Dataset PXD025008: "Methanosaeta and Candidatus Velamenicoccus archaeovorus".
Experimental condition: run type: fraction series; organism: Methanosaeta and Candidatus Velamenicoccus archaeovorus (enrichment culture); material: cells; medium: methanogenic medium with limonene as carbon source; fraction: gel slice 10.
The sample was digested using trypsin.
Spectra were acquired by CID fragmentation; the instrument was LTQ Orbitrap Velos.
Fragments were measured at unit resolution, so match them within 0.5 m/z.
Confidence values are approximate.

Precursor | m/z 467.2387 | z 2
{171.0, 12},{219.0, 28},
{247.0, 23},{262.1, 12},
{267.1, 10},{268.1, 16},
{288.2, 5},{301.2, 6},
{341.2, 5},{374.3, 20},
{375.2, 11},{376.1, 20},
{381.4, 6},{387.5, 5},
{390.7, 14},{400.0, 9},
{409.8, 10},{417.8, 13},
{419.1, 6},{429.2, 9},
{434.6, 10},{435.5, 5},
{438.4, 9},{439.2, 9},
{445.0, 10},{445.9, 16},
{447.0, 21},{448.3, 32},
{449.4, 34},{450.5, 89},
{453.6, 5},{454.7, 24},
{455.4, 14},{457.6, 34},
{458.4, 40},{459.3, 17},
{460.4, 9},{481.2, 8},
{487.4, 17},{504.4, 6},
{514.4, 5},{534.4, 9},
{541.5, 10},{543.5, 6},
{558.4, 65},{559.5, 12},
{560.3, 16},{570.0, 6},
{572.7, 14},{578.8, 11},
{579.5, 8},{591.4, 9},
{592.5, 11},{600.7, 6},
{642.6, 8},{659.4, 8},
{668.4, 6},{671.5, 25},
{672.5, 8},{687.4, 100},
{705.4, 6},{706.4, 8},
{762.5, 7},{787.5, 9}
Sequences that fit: {"DMEAIVQK": "secure, 99%"}
Modifications: none
Chemical formula: C39H68N10O14S
Calculated mass: 932.4637 Da
Mass error: -0.9 ppm
Intensity explained: 37%
Bonds covered: 7 of 7
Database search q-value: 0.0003
Measured neutral mass: 932.463 Da
Order not fixed by the main ion series: none
Interpreted peaks:
219.0 a2
247.0 b2
374.3 y3
376.1 b3
409.8 y7^2
429.2 b4-H2O
458.4 prec-H2O^2
487.4 y4
558.4 y5
559.5 y5 M+1
560.3 b5
659.4 b6
687.4 y6
787.5 b7